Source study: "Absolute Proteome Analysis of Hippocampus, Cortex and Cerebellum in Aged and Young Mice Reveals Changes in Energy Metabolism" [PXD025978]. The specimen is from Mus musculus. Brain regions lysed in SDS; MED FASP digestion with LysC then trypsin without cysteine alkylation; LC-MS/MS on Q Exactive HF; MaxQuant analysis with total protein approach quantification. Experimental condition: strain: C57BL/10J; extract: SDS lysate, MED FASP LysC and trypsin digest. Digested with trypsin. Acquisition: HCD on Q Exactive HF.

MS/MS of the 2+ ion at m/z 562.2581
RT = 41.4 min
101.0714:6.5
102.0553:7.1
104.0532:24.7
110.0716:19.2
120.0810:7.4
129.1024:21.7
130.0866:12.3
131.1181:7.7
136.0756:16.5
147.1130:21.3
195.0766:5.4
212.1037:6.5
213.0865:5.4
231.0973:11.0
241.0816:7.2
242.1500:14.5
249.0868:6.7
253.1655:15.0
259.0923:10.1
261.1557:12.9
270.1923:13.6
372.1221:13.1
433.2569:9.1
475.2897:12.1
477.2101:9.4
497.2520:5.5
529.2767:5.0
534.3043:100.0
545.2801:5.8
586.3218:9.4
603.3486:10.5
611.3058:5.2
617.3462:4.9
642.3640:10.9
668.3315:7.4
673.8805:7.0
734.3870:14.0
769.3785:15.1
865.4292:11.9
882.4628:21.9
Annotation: 147.1130 (y1), 261.1557 (y2), 475.2897 (y4), 603.3486 (y5), 734.3870 (y6), 865.4292 (y7), 259.0923 (b2), 129.1024 (y1-H2O), 130.0866 (y1-NH3), 586.3218 (y5-NH3), 241.0816 (b2-H2O), 372.1221 (b3-H2O), 102.0553 (a1), 231.0973 (a2), 101.0714 (imm. Q), 104.0532 (imm. M)
Interpretation: EEMMQTLNK
Match confidence: strong, 90%
Mods: none; Formula: C45H78N12O17S2; Monoisotopic mass: 1122.5049 Da; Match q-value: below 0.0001; From protein: Disheveled-associated activator of morphogenesis 1 (Daam1, Q8BPM0); Location: 481-489; Protein's organism: Mus musculus; Neutral mass: 1122.502 Da